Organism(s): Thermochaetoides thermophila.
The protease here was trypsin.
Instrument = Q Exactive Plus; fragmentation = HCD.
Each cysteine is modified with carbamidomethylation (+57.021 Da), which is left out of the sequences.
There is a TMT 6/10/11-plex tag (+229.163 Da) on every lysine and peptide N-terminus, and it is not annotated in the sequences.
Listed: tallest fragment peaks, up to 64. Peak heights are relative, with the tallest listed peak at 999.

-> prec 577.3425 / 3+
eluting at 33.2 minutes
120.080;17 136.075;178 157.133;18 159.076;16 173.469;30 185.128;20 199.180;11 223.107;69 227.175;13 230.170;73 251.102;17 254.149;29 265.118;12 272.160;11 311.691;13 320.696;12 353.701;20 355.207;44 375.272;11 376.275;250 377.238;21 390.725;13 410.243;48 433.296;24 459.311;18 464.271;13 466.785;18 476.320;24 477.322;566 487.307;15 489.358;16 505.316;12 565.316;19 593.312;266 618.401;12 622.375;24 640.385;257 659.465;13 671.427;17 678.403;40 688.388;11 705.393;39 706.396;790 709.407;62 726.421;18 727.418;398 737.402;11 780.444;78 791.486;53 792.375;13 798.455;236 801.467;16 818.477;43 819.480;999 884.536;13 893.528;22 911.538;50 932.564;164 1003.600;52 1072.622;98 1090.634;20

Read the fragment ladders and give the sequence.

The 3+ precursor at m/z 577.3425 corresponds to a neutral mass of 1729.006 Da.

y series, read from the C-terminus, starting from water plus a proton (19.018):
y1 376.275: +357.257 = K(+229.16)
y2 477.322: +101.047 = T
y3 640.385: +163.063 = Y
y4 727.418: +87.033 = S
y5 798.455: +71.037 = A
y6 911.538: +113.083 = L/I
From the last y ion up to MH+: 818.47 = unidentified residues

The b-ion series, read from the N-terminus, with a start of 1.007 (one proton):
b1 377.238: +376.231 = F with the terminal +229.16
b2 464.271: +87.033 = S
b3 593.312: +129.041 = E
b4 706.396: +113.084 = L/I
b5 819.480: +113.084 = L/I
b6 932.564: +113.084 = L/I
b7 1003.600: +71.036 = A
b8 1090.634: +87.034 = S
Delta (MH+ - H2O - last b): 621.37 = unidentified residues

For the matched peptide, FSELLLASYTK, the calculated mass is 1729.007 Da. Caveat: nothing in these steps tells L from I.

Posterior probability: 99%
Explained peaks:
immonium F	120.080
immonium Y	136.075
internal-LA-CO	157.133
internal-AS	159.076
internal-LA	185.128
internal-LL-CO	199.180
internal-SY-CO	223.107
internal-LL	227.175
whole tag	230.170
internal-SY	251.102
internal-LAS-H2O	254.149
internal-YT	265.118
internal-LAS	272.160
y3-H2O++	311.691
y3++	320.696
y4-H2O++	355.207
y1	376.275
b1	377.238
y5-H2O++	390.725
y2-H2O	459.311
b2	464.271
y2	477.322
a3	565.316
b3	593.312
y3-H2O	622.375
y3	640.385
a4	678.403
b4-H2O	688.388
b4	706.396
y4-H2O	709.407
y4	727.418
y5-H2O	780.444
a5	791.486
y5	798.455
b5-H2O	801.467
b5	819.480
y6-H2O	893.528
y6	911.538
b6	932.564
b7	1003.600
b8-H2O	1072.622
b8	1090.634